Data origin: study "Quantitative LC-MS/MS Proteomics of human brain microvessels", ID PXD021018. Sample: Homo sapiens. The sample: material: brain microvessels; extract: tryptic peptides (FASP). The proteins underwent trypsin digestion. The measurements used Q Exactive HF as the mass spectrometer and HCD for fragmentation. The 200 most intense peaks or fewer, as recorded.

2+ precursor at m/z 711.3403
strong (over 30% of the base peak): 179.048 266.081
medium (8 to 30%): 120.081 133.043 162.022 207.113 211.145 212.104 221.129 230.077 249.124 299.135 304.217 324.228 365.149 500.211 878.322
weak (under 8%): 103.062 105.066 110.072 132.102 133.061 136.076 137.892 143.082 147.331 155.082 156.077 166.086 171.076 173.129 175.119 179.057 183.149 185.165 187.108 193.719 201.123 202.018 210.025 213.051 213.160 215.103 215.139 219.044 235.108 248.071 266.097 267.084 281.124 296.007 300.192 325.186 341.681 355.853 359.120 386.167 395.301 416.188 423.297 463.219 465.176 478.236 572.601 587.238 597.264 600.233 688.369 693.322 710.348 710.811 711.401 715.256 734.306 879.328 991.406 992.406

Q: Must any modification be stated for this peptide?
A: Yes, specifically carbamidomethylation on C13.

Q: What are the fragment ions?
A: 120.081 F immonium | 133.043 C(cam) immonium | 179.048 y(1) | 183.149 internal-PI-CO | 185.165 internal-IV-CO | 187.108 internal-VS | 207.113 a(2) | 211.145 internal-PI | 212.104 internal-PN | 213.160 internal-IV | 235.108 b(2) | 248.071 y(2)-H2O | 266.081 y(2) | 267.084 y(2) iso1 | 281.124 internal-SPN-H2O | 299.135 internal-SPN | 300.192 internal-IVS | 324.228 internal-PII | 325.186 internal-NPI | 365.149 y(3) | 386.167 internal-SPNS | 423.297 internal-PIIV | 478.236 y(4) | 500.211 internal-PNSSN | 597.264 internal-PNSSNP | 688.369 y(6) | 734.306 b(7)

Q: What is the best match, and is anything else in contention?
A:
#1 FSPNSSNPIIVSC[Carbamidomethyl], probability 99%

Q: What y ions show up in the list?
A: y1, y2, y3, y4 and y6.

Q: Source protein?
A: Small ribosomal subunit protein RACK1 (RACK1, P63244), residues 156 to 168.

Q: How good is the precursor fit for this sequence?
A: m/z calculated: 711.3401. Resulting error: +0.3 ppm.